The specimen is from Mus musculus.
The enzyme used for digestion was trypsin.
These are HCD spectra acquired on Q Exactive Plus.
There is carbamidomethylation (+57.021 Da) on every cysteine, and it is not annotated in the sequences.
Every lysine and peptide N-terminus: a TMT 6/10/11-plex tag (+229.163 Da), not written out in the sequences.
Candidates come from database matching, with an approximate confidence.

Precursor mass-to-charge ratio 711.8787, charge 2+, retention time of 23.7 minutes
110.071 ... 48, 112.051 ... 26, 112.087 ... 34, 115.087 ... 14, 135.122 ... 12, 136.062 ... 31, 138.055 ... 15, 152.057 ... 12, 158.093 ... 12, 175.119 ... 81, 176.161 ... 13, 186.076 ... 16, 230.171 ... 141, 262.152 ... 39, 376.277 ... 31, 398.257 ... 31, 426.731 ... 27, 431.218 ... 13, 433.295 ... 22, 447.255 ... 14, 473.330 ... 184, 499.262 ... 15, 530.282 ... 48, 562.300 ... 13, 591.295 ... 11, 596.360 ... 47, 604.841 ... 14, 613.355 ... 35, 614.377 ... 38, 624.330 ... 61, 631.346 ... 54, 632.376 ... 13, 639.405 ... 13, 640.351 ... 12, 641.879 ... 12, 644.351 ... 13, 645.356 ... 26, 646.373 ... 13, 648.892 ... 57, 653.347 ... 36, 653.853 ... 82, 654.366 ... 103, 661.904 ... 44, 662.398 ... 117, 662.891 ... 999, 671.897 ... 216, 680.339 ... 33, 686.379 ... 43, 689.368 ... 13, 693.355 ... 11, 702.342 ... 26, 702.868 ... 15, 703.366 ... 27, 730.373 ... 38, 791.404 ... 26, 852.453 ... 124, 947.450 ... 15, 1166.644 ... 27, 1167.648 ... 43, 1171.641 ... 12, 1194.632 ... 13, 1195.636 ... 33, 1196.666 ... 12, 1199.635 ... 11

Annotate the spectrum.
y1 +K: 376.28
y2 +P: 473.33
b4: 530.28
b5 +R: 686.38
y4-H3PO4: 639.41
y5-H3PO4²⁺: 398.26
b7-H3PO4: 852.45
b7-H3PO4²⁺: 426.73
precursor-H3PO4²⁺: 662.89
precursor-H2O²⁺: 702.87
precursor-NH3²⁺: 703.37
immonium R-NH3: 112.09
cleaved tag: 230.17

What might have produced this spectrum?
GAGDRPS(ph)PK
Confidence: secure, 99%
Next best: nothing close

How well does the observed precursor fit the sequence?
With a calculated m/z of 711.8790, the error comes to -0.4 ppm.